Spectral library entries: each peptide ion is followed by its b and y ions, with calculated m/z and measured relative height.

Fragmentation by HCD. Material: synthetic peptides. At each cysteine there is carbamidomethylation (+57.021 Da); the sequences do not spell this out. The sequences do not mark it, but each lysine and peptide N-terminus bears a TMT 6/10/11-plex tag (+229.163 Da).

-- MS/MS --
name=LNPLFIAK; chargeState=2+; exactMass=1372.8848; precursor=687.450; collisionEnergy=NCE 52
343.254:92 b1;376.276:44 y1;447.313:42 y2;457.297:100 b2;554.350:26 b3;560.397:16 y3;667.434:17 b4;707.465:8 y4;
814.502:5 b5;820.549:2 y5;917.602:2 y6

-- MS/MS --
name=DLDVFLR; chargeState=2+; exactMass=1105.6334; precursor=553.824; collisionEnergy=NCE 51
175.119:43 y1;288.203:4 y2;345.197:26 b1;435.271:3 y3;458.281:10 b2;534.340:14 y4;573.308:100 b3;649.367:1 y5;
672.377:8 b4;762.451:3 y6

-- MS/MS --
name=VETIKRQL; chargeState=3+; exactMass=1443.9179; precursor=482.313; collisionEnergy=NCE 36
132.102:12 y1;329.239:21 b1;387.263:6 y4^2;458.281:52 b2;494.329:52 y6^2;515.339:100 b5^2;558.851:42 y7^2;559.329:82 b3;
593.390:21 b6^2;672.413:9 b4

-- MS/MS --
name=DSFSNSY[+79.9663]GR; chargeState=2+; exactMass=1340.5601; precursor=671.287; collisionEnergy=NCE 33
175.119:38 y1;232.140:12 y2;345.197:100 b1;432.229:25 b2;475.170:7 y3;562.202:13 y4;579.298:38 b3;666.330:25 b4;
676.245:14 y5;763.277:23 y6;780.373:25 b5;867.405:21 b6;910.345:14 y7;997.378:53 y8;1110.434:9 b7;1167.456:20 b8

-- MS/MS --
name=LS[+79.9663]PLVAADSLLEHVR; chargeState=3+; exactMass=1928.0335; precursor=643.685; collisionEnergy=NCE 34
175.119:17 y1;206.127:4 y3^2;274.187:11 y2;327.190:13 y5^2;343.254:4 b1;383.732:8 y6^2;411.246:33 y3;427.248:17 y7^2;
484.762:11 y8^2;510.253:20 b2;520.280:15 y9^2;540.289:57 y4;555.799:22 y10^2;605.333:10 y11^2;607.305:7 b3;653.373:76 y5;
710.401:4 y13^2;720.389:100 b4;766.457:23 y6;819.458:54 b5;828.434:2 b13^2;853.489:35 y7;890.495:21 b6;961.532:5 b7;
968.516:37 y8;1039.553:27 y9;1076.559:5 b8;1110.590:32 y10;1163.591:3 b9;1209.659:6 y11